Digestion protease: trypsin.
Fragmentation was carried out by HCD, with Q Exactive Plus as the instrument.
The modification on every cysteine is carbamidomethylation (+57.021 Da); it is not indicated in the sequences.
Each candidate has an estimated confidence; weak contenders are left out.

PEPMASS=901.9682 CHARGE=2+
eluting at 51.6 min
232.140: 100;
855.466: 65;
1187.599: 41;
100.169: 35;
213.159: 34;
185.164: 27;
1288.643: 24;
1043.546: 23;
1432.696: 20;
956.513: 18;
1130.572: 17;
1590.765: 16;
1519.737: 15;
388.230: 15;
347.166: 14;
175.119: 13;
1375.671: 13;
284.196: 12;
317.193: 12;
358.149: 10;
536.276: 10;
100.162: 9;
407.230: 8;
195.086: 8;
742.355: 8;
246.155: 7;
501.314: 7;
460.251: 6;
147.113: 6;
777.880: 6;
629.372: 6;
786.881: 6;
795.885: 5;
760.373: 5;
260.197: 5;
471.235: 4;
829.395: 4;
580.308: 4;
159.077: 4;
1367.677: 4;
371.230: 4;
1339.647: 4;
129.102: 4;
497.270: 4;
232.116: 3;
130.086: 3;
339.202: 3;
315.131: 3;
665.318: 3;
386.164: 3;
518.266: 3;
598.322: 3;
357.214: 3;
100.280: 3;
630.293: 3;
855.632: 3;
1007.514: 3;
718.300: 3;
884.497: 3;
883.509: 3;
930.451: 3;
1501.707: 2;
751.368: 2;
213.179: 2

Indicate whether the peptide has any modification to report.
Nope.

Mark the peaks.
175.119 [y1 +R] | 246.155 [y2 +A] | 317.193 [y3 +A] | 388.230 [y4 +A] | 501.314 [y5 +L] | 629.372 [y6 +Q] | 855.466 [y8 +PE] | 956.513 [y9 +T] | 1043.546 [y10 +S] | 1130.572 [y11 +S] | 1187.599 [y12 +G] | 1288.643 [y13 +T] | 1375.671 [y14 +S] | 1432.696 [y15 +G] | 1519.737 [y16 +S] | 1590.765 [y17 +A] | 795.885 [y17^2] | 213.159 [b2 +IV] | 284.196 [b3 +A] | 371.230 [b4 +S] | 760.373 [b9] | 1501.707 [y16-H2O] | 751.368 [y16-H2O^2] | 786.881 [y17-H2O^2] | 497.270 [b6-H2O] | 598.322 [b7-H2O] | 829.395 [b10-H2O] | 930.451 [b11-H2O] | 185.164 [a2] | 159.077 [internal-AS]

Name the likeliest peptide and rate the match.
IVASGSTGSSTPEQLAAAR, probability 99%